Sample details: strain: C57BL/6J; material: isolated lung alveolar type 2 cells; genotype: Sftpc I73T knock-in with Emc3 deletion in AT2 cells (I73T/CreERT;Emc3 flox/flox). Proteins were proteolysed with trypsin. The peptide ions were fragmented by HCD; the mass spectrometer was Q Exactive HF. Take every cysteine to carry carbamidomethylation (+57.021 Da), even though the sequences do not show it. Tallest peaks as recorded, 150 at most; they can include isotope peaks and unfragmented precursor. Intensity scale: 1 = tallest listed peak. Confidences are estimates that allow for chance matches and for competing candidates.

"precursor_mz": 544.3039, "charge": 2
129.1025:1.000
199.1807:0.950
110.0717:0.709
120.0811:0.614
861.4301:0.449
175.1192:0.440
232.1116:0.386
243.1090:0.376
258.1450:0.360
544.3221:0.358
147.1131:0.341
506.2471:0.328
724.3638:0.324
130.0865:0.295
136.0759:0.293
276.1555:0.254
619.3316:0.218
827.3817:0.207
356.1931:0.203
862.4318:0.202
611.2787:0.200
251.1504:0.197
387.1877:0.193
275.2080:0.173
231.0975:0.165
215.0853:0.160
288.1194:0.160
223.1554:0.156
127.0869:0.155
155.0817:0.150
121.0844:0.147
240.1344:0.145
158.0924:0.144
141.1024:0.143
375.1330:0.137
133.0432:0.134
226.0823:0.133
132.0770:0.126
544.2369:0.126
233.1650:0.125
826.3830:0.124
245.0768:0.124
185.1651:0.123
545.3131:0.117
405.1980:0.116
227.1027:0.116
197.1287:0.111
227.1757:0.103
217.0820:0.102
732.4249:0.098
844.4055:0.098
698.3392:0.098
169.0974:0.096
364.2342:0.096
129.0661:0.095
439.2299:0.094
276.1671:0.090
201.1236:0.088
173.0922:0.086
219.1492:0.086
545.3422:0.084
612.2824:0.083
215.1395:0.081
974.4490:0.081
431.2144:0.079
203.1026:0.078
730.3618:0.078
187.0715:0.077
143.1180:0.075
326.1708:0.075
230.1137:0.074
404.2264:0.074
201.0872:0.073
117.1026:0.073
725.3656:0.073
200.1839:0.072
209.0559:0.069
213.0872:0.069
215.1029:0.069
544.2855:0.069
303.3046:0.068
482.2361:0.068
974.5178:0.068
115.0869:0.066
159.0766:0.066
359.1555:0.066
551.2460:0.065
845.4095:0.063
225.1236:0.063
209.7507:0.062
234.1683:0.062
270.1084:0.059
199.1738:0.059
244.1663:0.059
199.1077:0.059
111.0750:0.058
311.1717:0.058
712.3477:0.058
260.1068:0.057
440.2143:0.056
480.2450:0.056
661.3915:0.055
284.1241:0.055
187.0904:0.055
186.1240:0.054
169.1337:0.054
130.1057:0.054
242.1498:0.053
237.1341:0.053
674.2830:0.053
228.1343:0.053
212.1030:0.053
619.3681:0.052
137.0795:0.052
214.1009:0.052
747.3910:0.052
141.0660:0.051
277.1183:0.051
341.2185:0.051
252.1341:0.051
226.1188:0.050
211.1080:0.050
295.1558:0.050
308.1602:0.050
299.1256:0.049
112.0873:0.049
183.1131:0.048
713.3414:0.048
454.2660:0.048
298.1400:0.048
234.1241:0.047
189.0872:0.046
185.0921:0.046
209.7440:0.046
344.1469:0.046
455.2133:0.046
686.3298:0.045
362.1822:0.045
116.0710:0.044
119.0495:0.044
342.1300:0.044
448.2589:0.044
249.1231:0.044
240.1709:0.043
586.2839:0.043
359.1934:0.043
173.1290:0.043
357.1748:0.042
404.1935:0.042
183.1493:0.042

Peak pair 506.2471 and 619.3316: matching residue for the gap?
The difference is 113.0845, which corresponds to leucine or isoleucine (L/I), residue mass 113.0841.

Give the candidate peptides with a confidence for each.
#1 LINQLTEEK - confident, 99%

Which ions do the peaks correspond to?
y1 at 147.1131; y2 at 276.1555; y3 at 405.1980; y4 at 506.2471; y5 at 619.3316; y6 at 747.3910; y7 at 861.4301; y8 at 974.5178; b2 at 227.1757; b3 at 341.2185; y1-H2O at 129.1025; y1-NH3 at 130.0865; y2-H2O at 258.1450; y3-H2O at 387.1877; y6-NH3 at 730.3618; y7-NH3 at 844.4055; a2 at 199.1807; int(INQ) at 356.1931; y1-H2O+i at 130.1057; a2+i at 200.1839; y7-NH3+i at 845.4095; y7+i at 862.4318
Looks chimeric with: CVDELGPEASEAVKK (3+), giving b2 at 260.1068; y2 at 275.2080; b3 at 375.1330; y6 at 661.3915; b6 at 674.2830; y7 at 732.4249